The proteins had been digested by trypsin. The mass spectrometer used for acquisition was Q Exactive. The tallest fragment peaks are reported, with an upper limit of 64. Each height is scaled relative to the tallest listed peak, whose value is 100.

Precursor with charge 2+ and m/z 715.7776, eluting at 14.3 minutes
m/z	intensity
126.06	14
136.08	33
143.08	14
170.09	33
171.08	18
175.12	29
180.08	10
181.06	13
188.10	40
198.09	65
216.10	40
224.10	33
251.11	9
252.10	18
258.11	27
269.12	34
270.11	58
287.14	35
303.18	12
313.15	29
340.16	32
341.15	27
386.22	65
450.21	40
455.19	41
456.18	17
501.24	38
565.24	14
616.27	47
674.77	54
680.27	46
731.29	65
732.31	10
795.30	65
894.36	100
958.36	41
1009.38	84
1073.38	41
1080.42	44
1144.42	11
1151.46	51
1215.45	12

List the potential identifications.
{"QSAADYDDDM[+15.9949]QR": 0.99}

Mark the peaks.
136.08 -> imm(Y), 143.08 -> internal-AA, 175.12 -> y1, 188.10 -> a2, 198.09 -> b2-18, 216.10 -> b2, 258.11 -> internal-AAD, 269.12 -> b3-18, 270.11 -> b3-17, 287.14 -> b3, 303.18 -> y2, 340.16 -> b4-18, 341.15 -> b4-17, 386.22 -> y3-64, 450.21 -> y3, 455.19 -> b5-18, 456.18 -> b5-17, 501.24 -> y4-64, 565.24 -> y4, 616.27 -> y5-64, 680.27 -> y5, 795.30 -> y6, 894.36 -> y7-64, 958.36 -> y7, 1009.38 -> y8-64, 1073.38 -> y8, 1080.42 -> y9-64, 1144.42 -> y9, 1151.46 -> y10-64, 1215.45 -> y10

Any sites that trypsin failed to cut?
Missed sites: 0.